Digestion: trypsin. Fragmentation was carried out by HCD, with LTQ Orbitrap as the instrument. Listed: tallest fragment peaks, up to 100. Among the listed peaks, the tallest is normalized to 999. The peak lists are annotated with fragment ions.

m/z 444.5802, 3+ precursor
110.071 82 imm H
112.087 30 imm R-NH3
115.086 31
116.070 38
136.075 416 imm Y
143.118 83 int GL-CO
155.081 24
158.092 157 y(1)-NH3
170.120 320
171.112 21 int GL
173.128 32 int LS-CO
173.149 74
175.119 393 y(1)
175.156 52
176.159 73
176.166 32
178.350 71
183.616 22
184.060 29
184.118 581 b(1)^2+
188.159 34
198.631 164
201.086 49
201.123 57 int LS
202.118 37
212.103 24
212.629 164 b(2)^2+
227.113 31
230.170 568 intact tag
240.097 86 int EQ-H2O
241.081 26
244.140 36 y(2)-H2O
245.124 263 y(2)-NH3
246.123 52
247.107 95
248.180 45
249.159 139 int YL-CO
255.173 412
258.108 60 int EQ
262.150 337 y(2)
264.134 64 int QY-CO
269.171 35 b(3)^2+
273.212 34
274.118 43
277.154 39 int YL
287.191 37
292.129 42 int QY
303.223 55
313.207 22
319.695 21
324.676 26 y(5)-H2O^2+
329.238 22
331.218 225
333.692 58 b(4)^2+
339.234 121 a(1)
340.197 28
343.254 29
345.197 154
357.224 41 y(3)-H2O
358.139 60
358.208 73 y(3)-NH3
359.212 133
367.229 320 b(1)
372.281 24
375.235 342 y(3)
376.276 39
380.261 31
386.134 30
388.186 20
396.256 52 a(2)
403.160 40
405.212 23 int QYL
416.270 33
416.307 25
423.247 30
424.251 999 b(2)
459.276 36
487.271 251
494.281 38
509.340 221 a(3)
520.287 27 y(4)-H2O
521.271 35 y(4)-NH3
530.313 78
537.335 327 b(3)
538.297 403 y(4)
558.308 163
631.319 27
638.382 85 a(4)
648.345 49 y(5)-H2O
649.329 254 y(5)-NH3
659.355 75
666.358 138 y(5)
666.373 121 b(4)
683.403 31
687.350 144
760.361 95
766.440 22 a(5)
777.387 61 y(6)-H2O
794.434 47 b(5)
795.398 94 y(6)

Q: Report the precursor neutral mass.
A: M = (m/z − 1.00728) × 3 = 1330.719 Da.

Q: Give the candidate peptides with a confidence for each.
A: [+229.1629]-HGLEQYLSR 99%

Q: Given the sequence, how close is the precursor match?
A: From the calculated m/z, 444.5805, an error of -0.7 ppm follows.

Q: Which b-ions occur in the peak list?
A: b1, b2, b3, b4 and b5.

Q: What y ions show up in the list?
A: y1, y2, y3, y4, y5 and y6.

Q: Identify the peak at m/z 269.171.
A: m/z 269.171 is identified as b(3)^2+, representing the first 3 residues (HGL), charge 2+.